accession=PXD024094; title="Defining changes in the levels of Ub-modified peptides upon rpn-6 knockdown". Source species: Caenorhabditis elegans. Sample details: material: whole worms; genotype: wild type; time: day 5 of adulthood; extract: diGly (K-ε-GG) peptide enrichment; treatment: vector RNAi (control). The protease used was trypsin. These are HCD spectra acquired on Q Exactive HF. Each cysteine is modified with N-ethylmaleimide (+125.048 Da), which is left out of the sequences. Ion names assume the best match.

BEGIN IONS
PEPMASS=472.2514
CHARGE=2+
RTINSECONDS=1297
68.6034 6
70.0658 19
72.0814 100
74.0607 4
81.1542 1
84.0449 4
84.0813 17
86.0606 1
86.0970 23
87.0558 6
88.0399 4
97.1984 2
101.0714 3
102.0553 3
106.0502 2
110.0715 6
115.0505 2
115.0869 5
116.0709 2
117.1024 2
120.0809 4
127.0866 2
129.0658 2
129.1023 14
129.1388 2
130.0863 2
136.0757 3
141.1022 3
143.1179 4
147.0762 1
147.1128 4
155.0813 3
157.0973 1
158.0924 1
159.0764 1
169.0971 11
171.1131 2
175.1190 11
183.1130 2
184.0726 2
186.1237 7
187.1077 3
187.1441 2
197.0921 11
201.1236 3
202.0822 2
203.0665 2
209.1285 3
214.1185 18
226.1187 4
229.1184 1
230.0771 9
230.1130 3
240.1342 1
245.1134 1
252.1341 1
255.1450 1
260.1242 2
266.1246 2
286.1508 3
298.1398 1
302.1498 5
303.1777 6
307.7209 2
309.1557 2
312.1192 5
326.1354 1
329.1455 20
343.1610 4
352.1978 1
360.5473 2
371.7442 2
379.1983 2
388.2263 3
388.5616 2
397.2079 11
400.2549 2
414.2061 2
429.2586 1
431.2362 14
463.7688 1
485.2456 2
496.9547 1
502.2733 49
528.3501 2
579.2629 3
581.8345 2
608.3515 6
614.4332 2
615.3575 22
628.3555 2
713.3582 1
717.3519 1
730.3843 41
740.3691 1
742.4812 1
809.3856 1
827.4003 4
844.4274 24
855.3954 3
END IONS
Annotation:
175.1190,y1
303.1777,y2
431.2362,y3
502.2733,y4
615.3575,y5
730.3843,y6
844.4274,y7
214.1185,b2
329.1455,b3
158.0924,y1-NH3
286.1508,y2-NH3
414.2061,y3-NH3
485.2456,y4-NH3
713.3582,y6-NH3
827.4003,y7-NH3
197.0921,b2-NH3
312.1192,b3-NH3
186.1237,a2
201.1236,int. DL-CO
202.0822,int. ND-CO
229.1184,int. DL
230.0771,int. ND
343.1610,int. NDL
72.0814,imm. V
84.0449,imm. Q-NH3
86.0970,imm. L/I
87.0558,imm. N
88.0399,imm. D
101.0714,imm. Q
Possible peptides:
#1 VNDLAQQR (99%)
PTMs: none
Calculated mass: 942.4883 Da
Precursor mass error: -0.0 ppm
Cleavages seen: 7 of 7
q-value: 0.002
Source protein: Paramyosin (unc-15, P10567)
Location: 197-204
Species: Caenorhabditis elegans
Residues whose order the peaks leave open: none